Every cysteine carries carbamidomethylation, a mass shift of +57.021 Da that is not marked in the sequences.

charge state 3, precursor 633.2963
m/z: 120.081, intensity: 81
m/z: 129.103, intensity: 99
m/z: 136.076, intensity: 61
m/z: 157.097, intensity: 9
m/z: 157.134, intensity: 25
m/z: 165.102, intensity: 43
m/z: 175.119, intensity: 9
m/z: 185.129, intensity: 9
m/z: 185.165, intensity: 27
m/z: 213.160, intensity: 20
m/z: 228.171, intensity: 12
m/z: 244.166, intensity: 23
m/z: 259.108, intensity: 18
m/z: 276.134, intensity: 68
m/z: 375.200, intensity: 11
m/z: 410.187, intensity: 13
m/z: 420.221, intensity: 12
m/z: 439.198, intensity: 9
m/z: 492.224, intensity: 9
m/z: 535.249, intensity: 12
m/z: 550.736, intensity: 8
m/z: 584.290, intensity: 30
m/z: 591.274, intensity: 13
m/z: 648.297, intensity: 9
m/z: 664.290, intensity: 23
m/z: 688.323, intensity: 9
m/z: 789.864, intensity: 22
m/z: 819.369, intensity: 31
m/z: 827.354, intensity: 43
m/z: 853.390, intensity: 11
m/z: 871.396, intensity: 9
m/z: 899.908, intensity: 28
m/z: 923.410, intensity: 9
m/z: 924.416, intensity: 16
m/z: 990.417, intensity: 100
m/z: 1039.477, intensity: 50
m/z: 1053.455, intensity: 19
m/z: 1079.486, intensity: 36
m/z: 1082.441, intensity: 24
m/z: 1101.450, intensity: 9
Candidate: VGYGEQGKPYPMTDAER
Confidence: 0.99
PTMs: none
Mass error: -0.3 ppm
Explained intensity: 34%
Bond coverage: 8 of 16
Source protein: Polypeptide N-acetylgalactosaminyltransferase 10 (Galnt10, Q6P9S7)
Location: 87-103
Measured neutral mass: 1896.867 Da
Residues whose order the peaks leave open: G4-K8, P9-Y10, P11-M12, T13-D14, A15-E16
Fragment matches: 129.10 a2; 136.08 immonium Y; 1079.49 y9; 819.37 y7; 899.91 y16++; 789.86 y14++; 591.27 y5; 410.19 y7++; 853.39 b16-H2O++; 375.20 y3; 871.40 y15++; 175.12 y1; 157.10 b2; 688.32 y12-NH3++
Probably co-isolated: FQYYEDTSGR (2+), giving 276.13 b2; 420.22 y4; 439.20 b3; 535.25 y5; 664.29 y6; 827.35 y7; 990.42 y8

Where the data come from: Sample origin: Mus musculus. Sample details: genotype: wild type; health: healthy. For digestion, trypsin was used. Fragmentation: HCD; instrument: Q Exactive HF-X.